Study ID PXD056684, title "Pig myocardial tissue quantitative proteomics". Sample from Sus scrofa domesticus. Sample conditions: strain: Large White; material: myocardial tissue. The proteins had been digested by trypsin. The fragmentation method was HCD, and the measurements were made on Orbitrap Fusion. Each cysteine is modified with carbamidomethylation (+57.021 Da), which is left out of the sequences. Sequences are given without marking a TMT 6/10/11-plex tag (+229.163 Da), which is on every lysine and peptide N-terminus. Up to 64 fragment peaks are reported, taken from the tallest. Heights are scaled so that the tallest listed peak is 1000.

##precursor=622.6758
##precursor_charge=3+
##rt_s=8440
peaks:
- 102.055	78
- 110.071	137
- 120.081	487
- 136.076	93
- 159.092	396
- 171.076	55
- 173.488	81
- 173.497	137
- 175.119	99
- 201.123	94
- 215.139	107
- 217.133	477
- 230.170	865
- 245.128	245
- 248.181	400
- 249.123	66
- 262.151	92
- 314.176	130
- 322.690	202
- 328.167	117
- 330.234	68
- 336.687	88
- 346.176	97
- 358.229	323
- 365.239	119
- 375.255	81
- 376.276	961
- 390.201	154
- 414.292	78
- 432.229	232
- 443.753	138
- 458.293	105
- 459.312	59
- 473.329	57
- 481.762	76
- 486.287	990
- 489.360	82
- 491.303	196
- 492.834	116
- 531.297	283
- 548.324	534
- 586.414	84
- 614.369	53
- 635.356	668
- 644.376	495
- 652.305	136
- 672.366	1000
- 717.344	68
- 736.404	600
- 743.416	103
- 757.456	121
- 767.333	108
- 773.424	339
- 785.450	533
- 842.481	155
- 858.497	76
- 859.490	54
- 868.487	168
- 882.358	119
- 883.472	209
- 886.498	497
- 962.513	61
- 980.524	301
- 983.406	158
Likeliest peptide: QQWITPFTSGDK (0.99)
Modifications: only the fixed ones
Molecular formula: C80[13C]8H134N18[15N]2O24
Theoretical neutral mass: 1865.0089 Da
Precursor error: -1.8 ppm
Residues whose order the peaks leave open: none
Assigned peaks: 376.276 y1 | 491.303 y2 | 548.324 y3 | 635.356 y4 | 736.404 y5 | 883.472 y6 | 980.524 y7 | 358.229 b1 | 486.287 b2 | 672.366 b3 | 785.450 b4 | 886.498 b5 | 531.297 y3-NH3 | 962.513 y7-H2O | 481.762 y7-H2O 2+ | 868.487 b5-H2O | 330.234 a1 | 458.293 a2 | 644.376 a3 | 757.456 a4 | 858.497 a5 | 215.139 IT internal | 217.133 PF-CO internal | 245.128 PF internal | 249.123 FT internal | 328.167 TPF-H2O internal | 346.176 TPF internal | 120.081 immonium F | 159.092 immonium W | 230.170 whole tag